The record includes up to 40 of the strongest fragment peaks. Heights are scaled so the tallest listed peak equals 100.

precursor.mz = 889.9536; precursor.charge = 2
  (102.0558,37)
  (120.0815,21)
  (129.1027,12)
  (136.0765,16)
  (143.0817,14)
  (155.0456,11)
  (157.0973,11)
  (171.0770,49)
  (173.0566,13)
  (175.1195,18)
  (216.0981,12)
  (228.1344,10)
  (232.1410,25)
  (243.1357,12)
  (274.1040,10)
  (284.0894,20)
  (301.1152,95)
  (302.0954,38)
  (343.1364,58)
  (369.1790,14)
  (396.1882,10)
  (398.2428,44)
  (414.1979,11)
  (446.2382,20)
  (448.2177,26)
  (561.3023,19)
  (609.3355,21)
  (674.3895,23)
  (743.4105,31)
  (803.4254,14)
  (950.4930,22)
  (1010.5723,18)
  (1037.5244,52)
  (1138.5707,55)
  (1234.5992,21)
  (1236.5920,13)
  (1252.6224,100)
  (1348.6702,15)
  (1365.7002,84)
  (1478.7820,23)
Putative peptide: NGEILNTSFELLSEGR
Confidence: 99%
Modified residues: none
Elemental formula: C76H123N21O28
Precursor error: +4.5 ppm
Bond coverage: 12 of 15
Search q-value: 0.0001
Precursor neutral mass: 1777.893 Da
Peak labels: 1252.6224 y11 | 301.1152 b3 | 1365.7002 y12 | 1138.5707 y10 | 1037.5244 y9 | 102.0558 Imm-E | 448.2177 y4 | 232.1410 y2 | 1478.7820 y13 | 674.3895 y6 | 950.4930 y8 | 120.0815 Imm-F | 1234.5992 y11-H2O | 284.0894 b3-NH3 | 561.3023 y5 | 175.1195 y1 | 1348.6702 y12-NH3 | 803.4254 y7 | 216.0981 internal NT | 243.1357 internal EI | 155.0456 b2-NH3 | 414.1979 b4 | 274.1040 internal SEG | 396.1882 b4-H2O | 228.1344 internal LN

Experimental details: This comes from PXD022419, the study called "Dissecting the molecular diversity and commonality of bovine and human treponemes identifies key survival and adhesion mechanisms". Sample details: organism: Treponema sp. T19; material: cell pellet. Digestion was done with trypsin. Instrument: Q Exactive.